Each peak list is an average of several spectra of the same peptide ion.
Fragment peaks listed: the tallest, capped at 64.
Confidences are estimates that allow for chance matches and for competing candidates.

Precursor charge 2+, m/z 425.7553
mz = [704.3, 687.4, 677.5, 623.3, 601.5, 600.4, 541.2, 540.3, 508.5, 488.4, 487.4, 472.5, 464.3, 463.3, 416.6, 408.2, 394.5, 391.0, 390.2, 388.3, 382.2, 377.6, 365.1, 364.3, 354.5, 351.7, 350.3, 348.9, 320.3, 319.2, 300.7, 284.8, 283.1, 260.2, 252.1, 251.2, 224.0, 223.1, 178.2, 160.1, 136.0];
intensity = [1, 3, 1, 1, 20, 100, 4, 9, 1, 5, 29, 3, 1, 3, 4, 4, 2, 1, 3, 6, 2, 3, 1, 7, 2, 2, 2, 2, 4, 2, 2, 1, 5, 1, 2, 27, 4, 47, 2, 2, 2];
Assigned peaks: imm. Y at 136.0; a2 at 223.1; b2 at 251.2; y2 at 260.2; b3 at 364.3; b3 M+1 at 365.1; y3 at 388.3; b4 at 463.3; y4 at 487.4; y4 M+1 at 488.4; y5 at 600.4; y5 M+1 at 601.5; b6-NH3 at 687.4
Proposed sequence: SYIVQLK, very strong
Formula: C40H67N9O11; Share of listed intensity explained: 78%; Backbone bonds with an ion: 4 of 6; Source protein: Uncharacterized protein C338.12 (SPCC338.12, O74989); Location: 5-11

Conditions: The material is from Schizosaccharomyces pombe. The peptide ions were fragmented by CID. Fragment masses are of low resolution, good to about 0.5 m/z.